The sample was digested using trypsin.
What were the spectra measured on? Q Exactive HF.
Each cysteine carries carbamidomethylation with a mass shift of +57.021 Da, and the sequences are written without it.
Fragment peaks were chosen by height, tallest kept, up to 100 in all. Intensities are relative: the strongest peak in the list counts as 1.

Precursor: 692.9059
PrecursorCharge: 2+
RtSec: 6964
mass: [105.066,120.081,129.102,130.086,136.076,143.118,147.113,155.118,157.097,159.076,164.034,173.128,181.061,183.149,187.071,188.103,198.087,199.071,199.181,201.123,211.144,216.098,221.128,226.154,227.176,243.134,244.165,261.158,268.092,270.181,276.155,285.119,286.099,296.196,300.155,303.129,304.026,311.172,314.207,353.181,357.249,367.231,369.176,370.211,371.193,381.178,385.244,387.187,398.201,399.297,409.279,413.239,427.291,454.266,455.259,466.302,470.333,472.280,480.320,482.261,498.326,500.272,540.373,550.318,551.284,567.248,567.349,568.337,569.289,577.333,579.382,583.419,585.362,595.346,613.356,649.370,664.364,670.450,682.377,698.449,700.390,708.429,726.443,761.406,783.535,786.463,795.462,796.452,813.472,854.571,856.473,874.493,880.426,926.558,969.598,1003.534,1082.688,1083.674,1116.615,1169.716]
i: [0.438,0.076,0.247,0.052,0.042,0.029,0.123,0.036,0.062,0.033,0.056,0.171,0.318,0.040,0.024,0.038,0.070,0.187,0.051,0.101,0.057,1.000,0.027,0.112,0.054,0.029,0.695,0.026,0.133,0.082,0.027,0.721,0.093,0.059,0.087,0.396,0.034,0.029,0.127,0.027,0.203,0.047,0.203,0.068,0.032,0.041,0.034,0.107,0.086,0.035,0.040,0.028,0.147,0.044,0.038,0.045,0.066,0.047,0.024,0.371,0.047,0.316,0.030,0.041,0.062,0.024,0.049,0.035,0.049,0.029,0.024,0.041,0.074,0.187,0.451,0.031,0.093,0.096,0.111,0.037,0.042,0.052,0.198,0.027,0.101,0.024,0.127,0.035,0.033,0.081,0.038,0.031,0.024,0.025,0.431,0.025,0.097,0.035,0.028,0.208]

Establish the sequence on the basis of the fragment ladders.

The precursor is at m/z 692.9059, its charge is 2+, and its neutral mass is 1383.797 Da.

y series, read from the C-terminus, beginning at water plus a proton (19.018):
y1 147.113: +128.095 = K
y2 244.165: +97.052 = P
y3 357.249: +113.084 = L/I
y4 470.333: +113.084 = L/I
y5 583.419: +113.086 = L/I
y6 670.450: +87.031 = S
y7 783.535: +113.085 = L/I
y8 854.571: +71.036 = A
y9 969.598: +115.027 = maybe D
y10 1082.688: +113.090 = L/I
y11 1169.716: +87.028 = S
Beyond the last y ion, up to the whole peptide (MH+): 215.09 = tentatively N + T, or Q + S, order unknown

Stepping through the b ions from the N-terminus, beginning from a proton (1.007):
b2 216.098: +215.091 = tentatively N + T, or Q + S, order unknown
b3 303.129: +87.031 = S

Result: {215.091}SL{115.027}ALSLLLPK, incomplete where a mass is shown. Leu and Ile weigh the same, so both are written L.

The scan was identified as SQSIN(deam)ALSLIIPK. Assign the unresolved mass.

- SQ: calculated 215.091, observed 215.091
- N(deam): calculated 115.027, observed 115.027
The whole peptide comes to 1383.797 Da, against 1383.797 measured.

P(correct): 0.99
Peak labels: 129.10 (y1-H2O+), 130.09 (y1-NH3+), 147.11 (y1+), 159.08 (internal N(deam)A-CO), 173.13 (internal SI-CO), 183.15 (internal IP-CO), 187.07 (internal N(deam)A), 188.10 (a2+), 198.09 (b2-H2O+), 199.07 (b2-NH3+), 199.18 (internal LI-CO), 201.12 (internal SI), 211.14 (internal IP), 216.10 (b2+), 226.15 (y2-H2O+), 227.18 (internal LI), 244.17 (y2+), 285.12 (b3-H2O+), 296.20 (internal LSL-H2O), 300.16 (internal IN(deam)A), 303.13 (b3+), 314.21 (internal LSL), 357.25 (y3+), 385.24 (internal ALSL), 387.19 (internal SIN(deam)A), 398.20 (b4-H2O+), 413.24 (internal IN(deam)AL), 427.29 (internal LSLI), 470.33 (y4+), 583.42 (y5+), 585.36 (y11++), 670.45 (y6+), 783.54 (y7+), 854.57 (y8+), 969.60 (y9+), 1082.69 (y10+), 1169.72 (y11+)